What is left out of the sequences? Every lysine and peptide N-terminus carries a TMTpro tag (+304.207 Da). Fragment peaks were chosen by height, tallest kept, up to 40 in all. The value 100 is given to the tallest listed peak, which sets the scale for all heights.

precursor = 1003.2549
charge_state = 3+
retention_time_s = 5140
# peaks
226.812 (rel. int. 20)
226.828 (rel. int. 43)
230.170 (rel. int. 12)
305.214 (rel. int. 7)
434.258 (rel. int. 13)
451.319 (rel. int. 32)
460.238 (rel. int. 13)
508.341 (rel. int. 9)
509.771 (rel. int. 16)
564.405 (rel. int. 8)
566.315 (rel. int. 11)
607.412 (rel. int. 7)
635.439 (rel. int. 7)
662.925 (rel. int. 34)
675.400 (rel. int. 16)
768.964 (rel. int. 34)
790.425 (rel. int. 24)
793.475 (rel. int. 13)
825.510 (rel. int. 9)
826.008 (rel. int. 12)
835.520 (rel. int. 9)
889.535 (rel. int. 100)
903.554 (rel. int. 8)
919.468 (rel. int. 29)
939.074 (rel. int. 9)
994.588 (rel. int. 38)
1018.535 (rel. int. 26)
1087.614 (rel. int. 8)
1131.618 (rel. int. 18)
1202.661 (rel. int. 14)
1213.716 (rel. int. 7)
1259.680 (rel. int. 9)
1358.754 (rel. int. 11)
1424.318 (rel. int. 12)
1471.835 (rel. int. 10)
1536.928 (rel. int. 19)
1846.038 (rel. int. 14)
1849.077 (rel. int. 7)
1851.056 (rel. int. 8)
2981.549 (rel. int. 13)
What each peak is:
  451.319 y1
  564.405 y2
  635.439 y3
  835.520 y5
  662.925 y7 2+
  1536.928 y9
  768.964 y9 2+
  825.510 y10 2+
  903.554 y12 2+
  939.074 y13 2+
  434.258 b1
  675.400 b4
  790.425 b5
  919.468 b6
  1018.535 b7
  1131.618 b8
  1202.661 b9
  1259.680 b10
  1358.754 b11
  1471.835 b12
  305.214 cleaved tag
  826.008 y10 2+ iso1
Top hit: EAGIDEVIAGVLPDGKAEAIK
P(correct): 99%
PTMs: only the fixed ones; Chemical formula: C116[13C]21H230N26[15N]6O41; Intensity explained: 51%; Cleavages seen: 15 of 20; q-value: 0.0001; Order not fixed by the main ion series: A2-I4, P13-D14, G15-K16, A17-E18

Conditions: enzyme=trypsin. Acquisition instrument: Orbitrap Fusion Lumos.